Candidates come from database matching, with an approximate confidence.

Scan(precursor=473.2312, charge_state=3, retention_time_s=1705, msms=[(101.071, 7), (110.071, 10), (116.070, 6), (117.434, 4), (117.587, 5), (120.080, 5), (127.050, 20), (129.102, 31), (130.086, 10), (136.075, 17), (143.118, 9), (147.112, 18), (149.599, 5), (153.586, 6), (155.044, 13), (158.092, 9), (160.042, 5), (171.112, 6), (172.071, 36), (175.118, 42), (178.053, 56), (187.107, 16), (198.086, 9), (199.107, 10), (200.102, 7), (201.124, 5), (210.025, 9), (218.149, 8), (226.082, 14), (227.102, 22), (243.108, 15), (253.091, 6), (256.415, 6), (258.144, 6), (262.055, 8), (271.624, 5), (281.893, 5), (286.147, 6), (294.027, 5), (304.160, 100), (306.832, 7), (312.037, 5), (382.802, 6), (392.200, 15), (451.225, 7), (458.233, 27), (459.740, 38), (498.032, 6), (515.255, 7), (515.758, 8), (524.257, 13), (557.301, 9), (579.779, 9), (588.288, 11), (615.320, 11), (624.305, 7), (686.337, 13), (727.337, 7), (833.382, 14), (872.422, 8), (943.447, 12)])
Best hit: GNAQEPFRVDER
Conf.: 0.99
Other possibilities: -
Modified residues: none
Precursor mass error: -2.0 ppm
Backbone bonds with an ion: 6 of 11
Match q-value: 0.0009
Protein: Phenylalanine--tRNA ligase alpha subunit (pheS, A0A0K2G826)
Protein's organism: Nitrospira moscoviensis
Precursor neutral mass: 1416.672 Da
Stretches of unproven order: G1-N2, P6-D10
Labelled peaks: y1 (175.118), y2 (304.160), y7 2+ (459.740), y8 2+ (524.257), y9 2+ (588.288), b2 (172.071), b3 (243.108), y1-NH3 (158.092), y2-H2O (286.147), y7-NH3 2+ (451.225), y8-H2O 2+ (515.255), y9-NH3 2+ (579.779), b2-NH3 (155.044), b3-NH3 (226.082), EP-CO internal (199.107), AQ internal (200.102), EP internal (227.102), PFRVD internal (615.320), imm(Q) (101.071), imm(F) (120.080), y8-H2O 2+ isotope (515.758)

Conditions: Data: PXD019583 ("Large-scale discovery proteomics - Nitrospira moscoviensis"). This one is from Nitrospira moscoviensis. Experimental condition: run type: fraction series; strain: M-1; genome: NZ_CP011801.1; material: cells; medium: NOB mineral salts medium with nitrite; setting: membrane bioreactor, steady state; extract: soluble protein fraction, high pH reversed-phase fractionated; fraction: high pH fraction 2. Proteolytic enzyme: trypsin. Spectrometer: Q Exactive.